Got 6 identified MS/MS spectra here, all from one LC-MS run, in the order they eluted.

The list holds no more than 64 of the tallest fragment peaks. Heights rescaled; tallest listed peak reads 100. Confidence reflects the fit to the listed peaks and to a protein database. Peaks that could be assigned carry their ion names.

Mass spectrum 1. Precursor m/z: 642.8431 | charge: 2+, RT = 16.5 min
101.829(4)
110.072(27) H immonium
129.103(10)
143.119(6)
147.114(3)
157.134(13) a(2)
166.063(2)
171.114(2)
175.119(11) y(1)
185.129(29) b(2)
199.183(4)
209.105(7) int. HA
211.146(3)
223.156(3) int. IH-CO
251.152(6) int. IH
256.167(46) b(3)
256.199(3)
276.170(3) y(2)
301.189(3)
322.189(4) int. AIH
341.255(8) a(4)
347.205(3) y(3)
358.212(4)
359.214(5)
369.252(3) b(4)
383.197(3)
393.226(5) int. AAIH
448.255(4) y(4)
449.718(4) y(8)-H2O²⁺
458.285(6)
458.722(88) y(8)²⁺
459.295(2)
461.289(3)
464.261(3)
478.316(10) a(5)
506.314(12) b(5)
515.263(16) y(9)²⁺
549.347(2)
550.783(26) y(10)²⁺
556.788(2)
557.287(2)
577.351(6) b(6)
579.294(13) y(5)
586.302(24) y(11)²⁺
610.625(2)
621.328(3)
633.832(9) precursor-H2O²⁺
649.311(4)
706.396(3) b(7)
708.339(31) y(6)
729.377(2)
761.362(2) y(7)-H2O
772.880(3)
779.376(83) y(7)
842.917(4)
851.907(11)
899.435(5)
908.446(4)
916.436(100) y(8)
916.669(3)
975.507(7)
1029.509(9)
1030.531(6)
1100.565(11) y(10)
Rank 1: LAAIHAEMTATR - very strong
Error: +4.7 ppm
Cleavages seen: 11 of 11

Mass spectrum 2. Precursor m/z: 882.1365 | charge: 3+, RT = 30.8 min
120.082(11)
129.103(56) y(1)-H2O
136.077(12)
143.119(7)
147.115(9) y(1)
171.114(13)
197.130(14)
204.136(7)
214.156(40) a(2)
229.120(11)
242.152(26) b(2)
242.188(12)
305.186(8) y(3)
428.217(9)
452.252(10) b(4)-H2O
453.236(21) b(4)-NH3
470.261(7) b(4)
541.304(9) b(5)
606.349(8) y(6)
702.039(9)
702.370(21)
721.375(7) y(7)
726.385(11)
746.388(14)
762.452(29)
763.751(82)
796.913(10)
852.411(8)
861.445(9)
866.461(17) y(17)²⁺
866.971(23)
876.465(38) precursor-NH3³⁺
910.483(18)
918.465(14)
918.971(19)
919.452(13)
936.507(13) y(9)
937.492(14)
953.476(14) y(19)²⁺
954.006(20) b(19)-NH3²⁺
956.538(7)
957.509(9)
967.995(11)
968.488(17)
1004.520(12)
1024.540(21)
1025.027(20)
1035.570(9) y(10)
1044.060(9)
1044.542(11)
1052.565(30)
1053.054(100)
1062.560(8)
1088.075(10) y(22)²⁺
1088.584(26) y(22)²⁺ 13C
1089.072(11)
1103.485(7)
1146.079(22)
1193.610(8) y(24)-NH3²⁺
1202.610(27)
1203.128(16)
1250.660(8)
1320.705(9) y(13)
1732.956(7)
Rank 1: QILDAPTSSPSQVADVVSKDTSLSAK - strong
Error: +10.3 ppm
Cleavages seen: 12 of 25

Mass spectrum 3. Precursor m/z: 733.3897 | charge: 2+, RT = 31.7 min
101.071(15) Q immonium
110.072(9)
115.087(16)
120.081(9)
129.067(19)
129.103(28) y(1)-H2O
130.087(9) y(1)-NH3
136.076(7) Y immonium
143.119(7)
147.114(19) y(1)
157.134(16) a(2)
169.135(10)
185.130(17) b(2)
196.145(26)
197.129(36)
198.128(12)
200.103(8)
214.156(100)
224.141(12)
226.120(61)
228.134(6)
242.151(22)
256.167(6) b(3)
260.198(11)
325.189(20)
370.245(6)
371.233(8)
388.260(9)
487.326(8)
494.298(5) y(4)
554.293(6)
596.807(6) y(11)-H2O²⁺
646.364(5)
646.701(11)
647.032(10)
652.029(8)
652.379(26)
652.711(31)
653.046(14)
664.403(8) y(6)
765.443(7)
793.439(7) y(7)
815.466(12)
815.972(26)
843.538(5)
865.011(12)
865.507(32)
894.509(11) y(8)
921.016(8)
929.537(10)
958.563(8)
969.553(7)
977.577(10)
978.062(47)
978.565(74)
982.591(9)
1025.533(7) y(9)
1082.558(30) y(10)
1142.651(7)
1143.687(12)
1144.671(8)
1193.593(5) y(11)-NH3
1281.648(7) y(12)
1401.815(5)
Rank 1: ALAQGMTEGILAYK - strong
Error: +0.1 ppm
Cleavages seen: 9 of 13

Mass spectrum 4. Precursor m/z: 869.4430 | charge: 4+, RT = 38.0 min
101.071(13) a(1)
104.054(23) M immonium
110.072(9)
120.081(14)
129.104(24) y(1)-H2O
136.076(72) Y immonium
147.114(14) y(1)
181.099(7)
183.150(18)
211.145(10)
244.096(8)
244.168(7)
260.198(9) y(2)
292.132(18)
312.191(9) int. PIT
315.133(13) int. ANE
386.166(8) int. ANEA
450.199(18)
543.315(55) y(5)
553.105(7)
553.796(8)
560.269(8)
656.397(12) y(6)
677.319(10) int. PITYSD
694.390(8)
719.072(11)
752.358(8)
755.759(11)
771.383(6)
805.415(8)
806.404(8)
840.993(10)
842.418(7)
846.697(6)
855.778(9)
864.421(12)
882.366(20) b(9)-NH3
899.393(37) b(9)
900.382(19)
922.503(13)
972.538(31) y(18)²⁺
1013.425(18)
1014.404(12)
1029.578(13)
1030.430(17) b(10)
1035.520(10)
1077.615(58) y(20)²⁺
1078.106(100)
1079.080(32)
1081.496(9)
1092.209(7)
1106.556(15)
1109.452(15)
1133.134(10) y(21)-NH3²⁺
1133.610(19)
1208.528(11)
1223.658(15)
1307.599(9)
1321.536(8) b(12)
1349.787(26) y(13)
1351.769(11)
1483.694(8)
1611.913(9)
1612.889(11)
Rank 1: QANEAADQAMYQPITYSDKPGPMLVVIPGEIK - strong
Error: +6.3 ppm
Cleavages seen: 9 of 31

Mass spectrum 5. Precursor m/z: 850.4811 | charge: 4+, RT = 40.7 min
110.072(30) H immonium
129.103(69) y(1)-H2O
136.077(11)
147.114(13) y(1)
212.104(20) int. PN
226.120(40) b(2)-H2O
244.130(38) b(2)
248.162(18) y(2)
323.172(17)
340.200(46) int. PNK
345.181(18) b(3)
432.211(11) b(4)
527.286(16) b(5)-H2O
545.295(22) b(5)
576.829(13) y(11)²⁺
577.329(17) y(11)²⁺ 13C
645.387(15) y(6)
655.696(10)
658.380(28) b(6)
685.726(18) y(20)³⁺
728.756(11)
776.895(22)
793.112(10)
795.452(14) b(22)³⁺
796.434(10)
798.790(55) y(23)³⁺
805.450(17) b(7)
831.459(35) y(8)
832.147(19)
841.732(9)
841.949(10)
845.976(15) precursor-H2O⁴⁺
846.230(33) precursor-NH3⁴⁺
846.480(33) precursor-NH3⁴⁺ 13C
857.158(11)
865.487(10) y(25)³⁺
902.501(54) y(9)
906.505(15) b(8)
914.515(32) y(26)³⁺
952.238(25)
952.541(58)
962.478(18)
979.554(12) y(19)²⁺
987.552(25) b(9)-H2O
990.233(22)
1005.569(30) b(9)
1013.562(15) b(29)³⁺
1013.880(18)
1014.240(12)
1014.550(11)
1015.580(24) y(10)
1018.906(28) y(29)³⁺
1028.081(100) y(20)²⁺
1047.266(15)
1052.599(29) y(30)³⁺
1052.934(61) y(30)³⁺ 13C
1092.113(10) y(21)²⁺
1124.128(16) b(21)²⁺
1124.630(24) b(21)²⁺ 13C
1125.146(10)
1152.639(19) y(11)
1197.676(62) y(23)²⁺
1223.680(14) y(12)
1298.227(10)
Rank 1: DKTSLLFTVPNKPGSLHQVLAHLAGEGINLTK - very strong
Error: +6.8 ppm
Cleavages seen: 20 of 31

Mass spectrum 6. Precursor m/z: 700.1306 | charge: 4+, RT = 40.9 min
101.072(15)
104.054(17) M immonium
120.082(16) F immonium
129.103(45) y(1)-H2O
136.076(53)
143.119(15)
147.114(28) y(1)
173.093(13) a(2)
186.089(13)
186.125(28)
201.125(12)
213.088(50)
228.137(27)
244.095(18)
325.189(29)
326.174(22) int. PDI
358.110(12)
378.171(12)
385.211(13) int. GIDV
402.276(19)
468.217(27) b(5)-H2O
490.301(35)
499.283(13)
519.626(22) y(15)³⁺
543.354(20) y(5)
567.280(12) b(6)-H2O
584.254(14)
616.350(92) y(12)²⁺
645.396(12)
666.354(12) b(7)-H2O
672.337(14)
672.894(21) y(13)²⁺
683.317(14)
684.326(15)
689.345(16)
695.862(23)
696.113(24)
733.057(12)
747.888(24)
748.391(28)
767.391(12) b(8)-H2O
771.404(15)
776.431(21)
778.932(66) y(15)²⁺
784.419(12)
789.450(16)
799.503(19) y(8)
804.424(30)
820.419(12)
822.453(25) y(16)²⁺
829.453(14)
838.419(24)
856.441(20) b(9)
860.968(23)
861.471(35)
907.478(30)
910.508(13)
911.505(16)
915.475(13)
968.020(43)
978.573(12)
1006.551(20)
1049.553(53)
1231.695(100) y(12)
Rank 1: EAGIDVVTALNASPDIPGFMGAKPIVSK - strong
Error: +7.2 ppm
Cleavages seen: 8 of 27
Probably co-isolated: QDMLNVYDVLLHDHVVMMKDAALK, charge 4, m/z 700.36; its peaks: b(2) 244.095, y(4) 402.276, y(6) 645.396, y(8) 907.478, y(9) 1006.551

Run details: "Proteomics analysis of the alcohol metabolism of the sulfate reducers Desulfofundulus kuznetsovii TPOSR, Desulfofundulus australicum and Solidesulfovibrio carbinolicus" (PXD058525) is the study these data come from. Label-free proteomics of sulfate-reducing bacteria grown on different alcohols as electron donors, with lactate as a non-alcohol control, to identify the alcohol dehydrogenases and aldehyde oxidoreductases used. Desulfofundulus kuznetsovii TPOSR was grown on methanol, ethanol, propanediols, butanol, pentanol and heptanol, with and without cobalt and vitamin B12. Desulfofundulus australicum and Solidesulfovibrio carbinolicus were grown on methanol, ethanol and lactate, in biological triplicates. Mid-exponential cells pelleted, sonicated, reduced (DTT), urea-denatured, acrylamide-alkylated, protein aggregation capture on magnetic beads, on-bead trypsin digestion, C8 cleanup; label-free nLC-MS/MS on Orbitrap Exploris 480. Proteolysis was carried out with trypsin. Fragment spectra were generated by HCD and measured on Orbitrap Exploris 480.